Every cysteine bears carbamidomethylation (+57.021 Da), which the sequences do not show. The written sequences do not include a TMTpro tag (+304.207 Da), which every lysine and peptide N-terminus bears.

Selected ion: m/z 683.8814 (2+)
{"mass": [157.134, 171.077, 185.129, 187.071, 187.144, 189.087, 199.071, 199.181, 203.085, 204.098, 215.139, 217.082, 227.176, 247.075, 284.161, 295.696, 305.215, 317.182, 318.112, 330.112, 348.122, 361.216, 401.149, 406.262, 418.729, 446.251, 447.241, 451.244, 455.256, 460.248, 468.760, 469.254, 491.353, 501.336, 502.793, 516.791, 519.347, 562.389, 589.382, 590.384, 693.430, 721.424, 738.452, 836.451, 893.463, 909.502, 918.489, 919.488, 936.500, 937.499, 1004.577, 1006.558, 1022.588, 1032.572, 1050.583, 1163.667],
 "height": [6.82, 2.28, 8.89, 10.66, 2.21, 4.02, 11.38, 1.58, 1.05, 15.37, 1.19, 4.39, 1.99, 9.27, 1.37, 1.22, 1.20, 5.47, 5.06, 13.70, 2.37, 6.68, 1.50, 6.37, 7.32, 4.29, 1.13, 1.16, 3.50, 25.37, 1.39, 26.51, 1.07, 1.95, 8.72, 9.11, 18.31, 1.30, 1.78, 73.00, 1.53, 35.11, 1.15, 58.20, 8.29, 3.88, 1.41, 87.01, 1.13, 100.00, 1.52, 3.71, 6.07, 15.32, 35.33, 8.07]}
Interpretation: TLAMDTILAN
Confidence: 99%
Formula: C53[13C]7H104N12[15N]2O19S
Calculated monoisotopic mass: 1365.7498 Da
Cleavages seen: 8 of 9
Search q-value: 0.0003
Cleavage: one end was not made by the enzyme
Fragment ions: 157.134 (int LA-CO), 185.129 (int LA), 187.071 (y2-NH3+), 187.144 (int TI-CO), 189.087 (int DT-CO), 199.071 (int DT-H2O), 199.181 (int IL-CO), 203.085 (int AM), 204.098 (y2+), 215.139 (int TI), 217.082 (int DT), 227.176 (int IL), 247.075 (int MD), 305.215 (whole tag), 317.182 (y3+), 318.112 (int AMD), 330.112 (int MDT-H2O), 348.122 (int MDT), 406.262 (b1+), 491.353 (a2+), 501.336 (b2-H2O+), 519.347 (b2+), 562.389 (a3+), 590.384 (b3+), 693.430 (a4+), 721.424 (b4+), 836.451 (b5+), 909.502 (a6+), 919.488 (b6-H2O+), 937.499 (b6+), 1022.588 (a7+), 1032.572 (b7-H2O+), 1050.583 (b7+), 1163.667 (b8+)

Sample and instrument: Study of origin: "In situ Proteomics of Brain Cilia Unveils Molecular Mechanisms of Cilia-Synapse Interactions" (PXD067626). Taxonomy: Mus musculus. Experimental condition: extract: streptavidin-enriched biotinylated proteins; fraction: fraction 6. Proteolytic enzyme: trypsin. Fragmented using HCD.